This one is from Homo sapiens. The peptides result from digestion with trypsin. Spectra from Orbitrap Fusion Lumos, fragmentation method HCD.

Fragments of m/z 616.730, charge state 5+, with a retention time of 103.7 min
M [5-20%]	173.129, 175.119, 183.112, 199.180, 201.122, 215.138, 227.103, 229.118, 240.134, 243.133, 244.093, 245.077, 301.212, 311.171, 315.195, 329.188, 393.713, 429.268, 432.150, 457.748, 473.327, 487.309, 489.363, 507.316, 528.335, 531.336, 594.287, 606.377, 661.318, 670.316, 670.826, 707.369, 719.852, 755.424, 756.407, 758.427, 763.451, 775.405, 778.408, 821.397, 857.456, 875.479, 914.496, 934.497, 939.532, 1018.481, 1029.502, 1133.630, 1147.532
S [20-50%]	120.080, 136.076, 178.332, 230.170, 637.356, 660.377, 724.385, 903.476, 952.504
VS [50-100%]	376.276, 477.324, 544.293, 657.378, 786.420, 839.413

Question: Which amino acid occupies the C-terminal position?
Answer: Lysine (K)

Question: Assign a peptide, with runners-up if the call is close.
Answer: (+229.16)-AQDIEAGDGTTSVVIIAGSLLDSC(+57.02)TK(+229.16) (prob. 0.99)

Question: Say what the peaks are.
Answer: 544.293 [b_3] | 477.324 [y_2] | 376.276 [y_1] | 786.420 [b_5] | 657.378 [b_4] | 839.413 [y_5] | 724.385 [y_4] | 230.170 [tag ion] | 637.356 [y_3] | 952.504 [y_6] | 821.397 [y_5-H2O] | 201.122 [int. SL] | 857.456 [b_6] | 244.093 [int. QD] | 429.268 [b_2] | 1029.502 [b_8] | 758.427 [a_5] | 934.497 [y_6-H2O] | 215.138 [int. IE-CO] | 301.212 [b_1] | 173.129 [int. SL-CO] | 229.118 [int. DI] | 183.112 [int. SL-H2O] | 243.133 [int. IE]

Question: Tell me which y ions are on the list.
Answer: y1, y2, y3, y4, y5 and y6.